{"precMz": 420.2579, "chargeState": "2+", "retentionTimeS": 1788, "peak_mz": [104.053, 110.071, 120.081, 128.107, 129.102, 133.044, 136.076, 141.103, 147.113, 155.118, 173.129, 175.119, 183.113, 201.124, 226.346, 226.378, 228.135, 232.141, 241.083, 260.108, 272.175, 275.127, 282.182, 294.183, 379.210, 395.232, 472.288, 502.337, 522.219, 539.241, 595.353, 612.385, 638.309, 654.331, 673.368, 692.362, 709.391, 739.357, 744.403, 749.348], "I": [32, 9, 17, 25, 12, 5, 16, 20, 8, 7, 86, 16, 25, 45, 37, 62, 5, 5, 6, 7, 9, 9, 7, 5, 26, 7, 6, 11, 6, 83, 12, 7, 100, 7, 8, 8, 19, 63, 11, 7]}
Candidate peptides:
1) LNNIIPR (probable, 90%)
PTMs: none | Elemental formula: C37H66N12O10 | Mass error: -1.5 ppm | Share of listed intensity explained: 8% | Neutral mass: 838.501 Da | Order taken from the database: L1-N2, N3-I5
Fragment assignments: y1+ at 175.12, b2+ at 228.14, y2+ at 272.18, y5-NH3+ at 595.35, y5+ at 612.39, y6-NH3+ at 709.39
Apparently also in the isolation window: VTVC[Carbamidomethyl]FGR (2+, m/z 419.71): b2+ at 201.12, y2+ at 232.14, y3+ at 379.21, y4+ at 539.24, y5+ at 638.31, y6+ at 739.36

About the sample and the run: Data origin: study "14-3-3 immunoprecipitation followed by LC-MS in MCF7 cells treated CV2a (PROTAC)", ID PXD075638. Species: Homo sapiens. Sample details: strain: MCF7; material: cells; extract: pan-14-3-3 immunoprecipitation. Proteins were subjected to digestion with trypsin. Fragmentation: HCD; instrument: Orbitrap Exploris 480.